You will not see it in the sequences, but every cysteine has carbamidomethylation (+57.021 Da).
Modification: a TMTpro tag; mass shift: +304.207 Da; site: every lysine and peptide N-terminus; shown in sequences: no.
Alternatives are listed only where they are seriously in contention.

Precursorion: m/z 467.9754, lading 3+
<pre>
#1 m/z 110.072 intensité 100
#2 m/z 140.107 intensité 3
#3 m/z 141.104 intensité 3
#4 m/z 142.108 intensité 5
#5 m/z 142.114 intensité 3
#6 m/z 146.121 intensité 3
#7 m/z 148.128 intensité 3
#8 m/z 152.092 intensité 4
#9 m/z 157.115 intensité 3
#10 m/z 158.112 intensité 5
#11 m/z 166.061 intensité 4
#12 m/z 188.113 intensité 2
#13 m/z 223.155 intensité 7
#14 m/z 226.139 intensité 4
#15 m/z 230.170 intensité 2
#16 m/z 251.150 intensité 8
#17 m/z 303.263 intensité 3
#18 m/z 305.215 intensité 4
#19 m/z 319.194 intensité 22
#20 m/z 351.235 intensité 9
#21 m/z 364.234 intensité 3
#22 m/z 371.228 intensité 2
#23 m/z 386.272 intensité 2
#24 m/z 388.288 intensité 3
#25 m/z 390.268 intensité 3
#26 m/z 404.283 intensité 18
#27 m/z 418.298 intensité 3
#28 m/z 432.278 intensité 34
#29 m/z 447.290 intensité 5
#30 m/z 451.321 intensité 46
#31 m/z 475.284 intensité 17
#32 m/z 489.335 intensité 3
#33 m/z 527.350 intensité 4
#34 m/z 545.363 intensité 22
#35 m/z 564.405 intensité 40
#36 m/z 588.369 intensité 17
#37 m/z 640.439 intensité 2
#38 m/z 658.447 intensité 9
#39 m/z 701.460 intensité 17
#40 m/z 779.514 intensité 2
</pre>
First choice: VPSLHLK - near certain, 98%
Mods: only the fixed ones | Formula: C53[13C]14H114N12[15N]4O15 | Calculated monoisotopic mass: 1400.9001 Da | Explained intensity: 60% | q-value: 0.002 | Measured neutral mass: 1400.904 Da | Cleavage: one end was not made by the enzyme | Stretches of unproven order: P2-S3
Matched peaks: 451.321 is y1, 564.405 is y2, 351.235 is y3^2, 404.283 is b1, 588.369 is b3, 701.460 is precursor^2, 223.155 is internal-LH-28, 251.150 is internal-LH, 364.234 is internal-LHL, 110.072 is imm H, 305.215 is cleaved tag

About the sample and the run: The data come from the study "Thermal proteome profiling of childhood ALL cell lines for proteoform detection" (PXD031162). Organism: Homo sapiens. Sample conditions: material: cells; health: childhood B cell precursor acute lymphoblastic leukemia; extract: soluble protein after heat treatment; fraction: 57. The peptides come from proteins digested with trypsin. Fragmentation by HCD; spectra measured on Q Exactive HF.